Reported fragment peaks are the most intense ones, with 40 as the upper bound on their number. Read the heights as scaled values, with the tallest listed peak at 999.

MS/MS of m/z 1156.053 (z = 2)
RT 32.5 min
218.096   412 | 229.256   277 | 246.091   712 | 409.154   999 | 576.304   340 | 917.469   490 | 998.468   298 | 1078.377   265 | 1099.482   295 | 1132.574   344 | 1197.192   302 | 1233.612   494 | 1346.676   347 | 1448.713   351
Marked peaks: 576.304 [y5], 917.469 [y8 +NNL], 1132.574 [y10 +NT], 1233.612 [y11 +T], 1346.676 [y12 +L], 246.091 [b2 +NM], 409.154 [b3 +Y], 218.096 [a2]
Ranked matches:
#1 NMYLNNNTLTNTNNLDNSLK, 90%
Mods: none
Formula: C95H155N29O36S
Intensity explained: 70%
Backbone bonds with an ion: 7 of 19
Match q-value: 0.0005
Neutral mass: 2310.091 Da

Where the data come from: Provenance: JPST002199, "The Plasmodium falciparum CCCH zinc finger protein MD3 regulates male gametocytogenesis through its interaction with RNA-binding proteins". The study asks how the CCCH zinc finger protein MD3 controls male gametocyte development in Plasmodium falciparum. Proximity labelling (BioID) of MD3 in gametocytes, followed by mass spectrometry of the biotinylated proteins, was used to map its interaction network. Recorded for this sample: organism: Plasmodium falciparum. Cleaved with trypsin. Fragmentation by HCD.